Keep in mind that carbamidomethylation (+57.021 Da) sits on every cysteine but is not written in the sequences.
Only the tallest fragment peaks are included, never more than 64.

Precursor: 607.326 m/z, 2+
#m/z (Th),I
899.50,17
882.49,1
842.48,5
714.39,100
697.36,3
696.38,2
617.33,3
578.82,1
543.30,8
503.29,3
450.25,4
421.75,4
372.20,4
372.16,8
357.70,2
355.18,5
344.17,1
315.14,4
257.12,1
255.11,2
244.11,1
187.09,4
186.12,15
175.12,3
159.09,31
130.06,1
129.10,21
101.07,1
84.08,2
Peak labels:
* 175.12 = y1 +R
* 503.29 = y5
* 617.33 = y6 +N
* 714.39 = y7 +P
* 357.70 = y7++
* 842.48 = y8 +K
* 421.75 = y8++
* 899.50 = y9 +G
* 450.25 = y9++
* 543.30 = y10++ +W
* 578.82 = y11++ +A
* 315.14 = b3 +GAW
* 696.38 = y7-H2O
* 697.36 = y7-NH3
* 101.07 = a2
* 186.12 = GK internal
* 244.11 = WG internal
* 372.20 = WGK internal
* 84.08 = immonium K-NH3
* 159.09 = immonium W
Likeliest peptide: GAWGKPNGTVAR - confident
Modified residues: none
Elemental formula: C53H84N18O15
Matched intensity: 83%
Backbone bonds with an ion: 8 of 11
Source protein: Uncharacterized protein (SMACR_05514, A0A8S8ZXK1)
Species: Sordaria macrospora
Observed mass: 1212.637 Da

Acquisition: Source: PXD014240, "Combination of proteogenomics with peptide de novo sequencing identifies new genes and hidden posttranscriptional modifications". Organism: Sordaria macrospora. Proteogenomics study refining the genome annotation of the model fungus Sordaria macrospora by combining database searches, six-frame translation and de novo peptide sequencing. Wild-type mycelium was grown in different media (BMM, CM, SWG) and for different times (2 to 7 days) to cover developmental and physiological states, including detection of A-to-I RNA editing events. Recorded for this sample: strain: R19027 (wild type); genotype: wild type; genome: PRJNA391581; material: mycelium; time: 7 days; medium: BMM liquid medium; method: trypsin digestion, pH 8. Proteins were digested with trypsin.